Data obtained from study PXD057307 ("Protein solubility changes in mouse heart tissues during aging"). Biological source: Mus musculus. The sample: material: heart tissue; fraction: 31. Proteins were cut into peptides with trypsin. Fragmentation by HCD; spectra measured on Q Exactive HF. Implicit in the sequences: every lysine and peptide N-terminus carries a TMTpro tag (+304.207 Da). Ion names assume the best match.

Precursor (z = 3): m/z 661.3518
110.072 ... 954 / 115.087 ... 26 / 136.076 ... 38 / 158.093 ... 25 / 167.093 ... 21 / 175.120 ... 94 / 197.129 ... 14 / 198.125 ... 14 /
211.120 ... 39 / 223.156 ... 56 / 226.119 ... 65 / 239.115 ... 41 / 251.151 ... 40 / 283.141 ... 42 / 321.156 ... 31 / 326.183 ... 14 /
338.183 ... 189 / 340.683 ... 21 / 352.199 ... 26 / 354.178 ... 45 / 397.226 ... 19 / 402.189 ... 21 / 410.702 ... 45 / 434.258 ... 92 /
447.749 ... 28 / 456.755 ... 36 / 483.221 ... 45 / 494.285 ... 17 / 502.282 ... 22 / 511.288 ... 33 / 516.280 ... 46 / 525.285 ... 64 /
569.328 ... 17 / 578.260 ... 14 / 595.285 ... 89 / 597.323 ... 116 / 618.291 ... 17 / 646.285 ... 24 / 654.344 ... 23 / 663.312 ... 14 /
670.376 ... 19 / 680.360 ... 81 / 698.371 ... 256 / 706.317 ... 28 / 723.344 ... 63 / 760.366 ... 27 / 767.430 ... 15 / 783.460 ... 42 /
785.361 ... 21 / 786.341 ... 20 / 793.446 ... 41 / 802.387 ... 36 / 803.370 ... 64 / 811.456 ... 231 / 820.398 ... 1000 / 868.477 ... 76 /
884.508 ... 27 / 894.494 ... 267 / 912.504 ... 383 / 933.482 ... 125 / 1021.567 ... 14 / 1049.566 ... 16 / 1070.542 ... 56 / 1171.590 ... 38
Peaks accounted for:
m/z 175.120: y1 +R
m/z 338.183: y2 +Y
m/z 595.285: y5 +GAE
m/z 723.344: y6 +Q
m/z 820.398: y7 +P
m/z 410.702: y7++
m/z 933.482: y8 +L
m/z 1070.542: y9 +H
m/z 1171.590: y10 +T
m/z 434.258: b1 +E
m/z 597.323: b2 +Y
m/z 698.371: b3 +T
m/z 811.456: b4 +L
m/z 912.504: b5 +T
m/z 1049.566: b6 +H
m/z 525.285: b6++
m/z 158.093: y1-NH3
m/z 321.156: y2-NH3
m/z 578.260: y5-NH3
m/z 706.317: y6-NH3
m/z 802.387: y7-H2O
m/z 803.370: y7-NH3
m/z 402.189: y7-NH3++
m/z 680.360: b3-H2O
m/z 793.446: b4-H2O
m/z 894.494: b5-H2O
m/z 516.280: b6-H2O++
m/z 569.328: a2
m/z 670.376: a3
m/z 783.460: a4
m/z 884.508: a5
m/z 1021.567: a6
m/z 198.125: internal PQ-CO
m/z 211.120: internal TH-CO
m/z 223.156: internal HL-CO
m/z 226.119: internal PQ
m/z 239.115: internal TH
m/z 251.151: internal HL
m/z 283.141: internal PQG
m/z 352.199: internal LTH
m/z 354.178: internal PQGA
m/z 483.221: internal PQGAE
m/z 646.285: internal PQGAEY
m/z 110.072: imm(H)
m/z 136.076: imm(Y)
Interpretation: EYTLTHLPQGAEYR
Confidence in the match: confident, 99%
Mods: only the fixed ones; Theoretical neutral mass: 1981.0230 Da; Mass error: +5.3 ppm; Bond coverage: 11 of 13; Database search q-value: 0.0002; Protein's organism: Mus musculus; Measured neutral mass: 1981.034 Da